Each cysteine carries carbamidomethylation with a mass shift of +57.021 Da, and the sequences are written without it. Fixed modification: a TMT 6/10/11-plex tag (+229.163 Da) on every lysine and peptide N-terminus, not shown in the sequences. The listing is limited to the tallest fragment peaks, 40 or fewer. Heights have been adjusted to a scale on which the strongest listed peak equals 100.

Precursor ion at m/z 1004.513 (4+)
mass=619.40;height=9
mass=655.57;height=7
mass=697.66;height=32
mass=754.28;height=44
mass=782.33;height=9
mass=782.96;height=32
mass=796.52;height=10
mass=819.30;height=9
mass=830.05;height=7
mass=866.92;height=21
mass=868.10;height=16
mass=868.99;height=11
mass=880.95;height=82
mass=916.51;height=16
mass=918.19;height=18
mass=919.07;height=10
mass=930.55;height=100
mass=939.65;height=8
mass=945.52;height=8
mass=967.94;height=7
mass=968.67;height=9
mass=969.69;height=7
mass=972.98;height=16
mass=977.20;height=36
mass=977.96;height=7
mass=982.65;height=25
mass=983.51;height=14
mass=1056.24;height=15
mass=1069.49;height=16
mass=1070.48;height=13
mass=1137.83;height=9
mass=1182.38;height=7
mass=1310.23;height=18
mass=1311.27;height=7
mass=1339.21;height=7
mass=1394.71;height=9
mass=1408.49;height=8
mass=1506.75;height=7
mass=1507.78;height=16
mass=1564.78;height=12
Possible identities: {"LQLVAQSGGQHCAGVVEFYSGSLGGTISYEAQDK": 0.90}
Mods: only the fixed ones; Calculated mass: 4014.0199 Da; Source protein: T-cell surface glycoprotein CD5 (CD5, P06127); Protein positions: 159-192; Organism: Homo sapiens; Measured neutral mass: 4014.023 Da; Order not shown by the fragments: L1-A5, Q6-V16, E17-F18, S20-I27, S28-Y29, E30-A31, Q32-K34
Fragment ions:
- b5, 754.28
- b17^2 or y6, 982.65
- b16^2, 918.19
- y7, 1069.49
- b18^2, 1056.24
- y7 iso1, 1070.48
- b19^2, 1137.83
- y5, 819.30
- y3, 619.40
- a4, 655.57

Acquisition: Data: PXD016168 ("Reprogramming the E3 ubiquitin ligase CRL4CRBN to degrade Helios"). The sample analysed here came from Homo sapiens. Sample conditions: run type: fraction series; strain: Jurkat; material: cells; health: T-cell acute lymphoblastic leukemia cell line; time: 4 hours; tmt channels: vehicle (DMSO) x3, ALV1 1 µM, ALV2 1 µM; fraction: 2. Peptides were generated by digestion with trypsin. Acquisition details: instrument Orbitrap Fusion Lumos, fragmentation CID. Low-resolution MS/MS; allow 0.5 m/z on fragment masses.